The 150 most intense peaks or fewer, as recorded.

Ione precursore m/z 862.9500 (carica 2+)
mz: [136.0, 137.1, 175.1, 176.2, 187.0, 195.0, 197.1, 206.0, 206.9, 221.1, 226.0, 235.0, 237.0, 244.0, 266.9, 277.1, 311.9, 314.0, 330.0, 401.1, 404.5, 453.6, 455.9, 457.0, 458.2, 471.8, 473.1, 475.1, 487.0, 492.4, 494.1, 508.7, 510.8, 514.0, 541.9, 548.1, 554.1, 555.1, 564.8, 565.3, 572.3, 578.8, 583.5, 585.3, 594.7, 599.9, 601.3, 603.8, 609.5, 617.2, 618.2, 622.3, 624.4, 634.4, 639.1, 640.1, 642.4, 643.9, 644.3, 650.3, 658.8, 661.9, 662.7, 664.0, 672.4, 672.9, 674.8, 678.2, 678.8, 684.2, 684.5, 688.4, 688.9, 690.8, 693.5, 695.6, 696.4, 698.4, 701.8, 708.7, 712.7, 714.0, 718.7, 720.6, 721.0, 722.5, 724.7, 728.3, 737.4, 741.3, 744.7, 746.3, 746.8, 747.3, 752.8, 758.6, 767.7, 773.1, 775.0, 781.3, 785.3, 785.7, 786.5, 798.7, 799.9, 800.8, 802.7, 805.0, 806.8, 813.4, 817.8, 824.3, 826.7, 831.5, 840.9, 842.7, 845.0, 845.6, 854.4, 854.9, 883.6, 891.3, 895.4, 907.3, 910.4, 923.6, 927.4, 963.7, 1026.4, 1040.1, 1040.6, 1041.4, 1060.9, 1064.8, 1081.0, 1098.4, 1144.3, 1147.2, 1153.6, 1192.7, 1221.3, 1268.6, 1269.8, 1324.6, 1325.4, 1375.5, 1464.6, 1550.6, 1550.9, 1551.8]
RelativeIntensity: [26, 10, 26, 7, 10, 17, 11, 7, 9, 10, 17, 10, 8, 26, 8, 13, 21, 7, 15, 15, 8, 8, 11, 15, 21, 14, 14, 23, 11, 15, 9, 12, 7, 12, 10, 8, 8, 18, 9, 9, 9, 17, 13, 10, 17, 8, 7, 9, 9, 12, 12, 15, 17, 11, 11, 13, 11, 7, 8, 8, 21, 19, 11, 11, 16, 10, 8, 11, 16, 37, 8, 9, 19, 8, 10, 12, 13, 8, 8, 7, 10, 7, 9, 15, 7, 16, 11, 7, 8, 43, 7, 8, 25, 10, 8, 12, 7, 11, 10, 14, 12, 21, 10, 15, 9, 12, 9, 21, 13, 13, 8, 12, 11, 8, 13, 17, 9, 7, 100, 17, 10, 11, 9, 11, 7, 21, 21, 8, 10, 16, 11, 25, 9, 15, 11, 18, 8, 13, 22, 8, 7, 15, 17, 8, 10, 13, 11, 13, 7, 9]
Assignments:
175.1  y1
226.0  b2-H2O
244.0  b2
401.1  y3
457.0  b4
554.1  b5-H2O
555.1  b5-NH3
572.3  b5
684.2  y6
741.3  y13++
781.3  b7-NH3
813.4  y7
895.4  b8-NH3
910.4  y8-NH3
927.4  y8
1040.6  y9
1041.4  b9
1098.4  b10
1153.6  y10
1268.6  y11
1324.6  b12
1550.9  b14
ID: NEGRDILNEGPEILR
Estimated confidence: high, 99%
Mods: none; Formula: C72H121N23O26; Matched intensity: 20%; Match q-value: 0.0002; Residues the ladder does not order: N1-E2, G3-R4, P11-E12

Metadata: The sample material stems from Cupriavidus necator H16. Experimental condition: strain: H16 (ATCC 17699); material: cell pellet; medium: defined minimal medium DSM 55 modified. The digest was prepared with trypsin. The instrument in this experiment was Orbitrap Fusion Lumos. Fragment masses are of low resolution, good to about 0.5 m/z.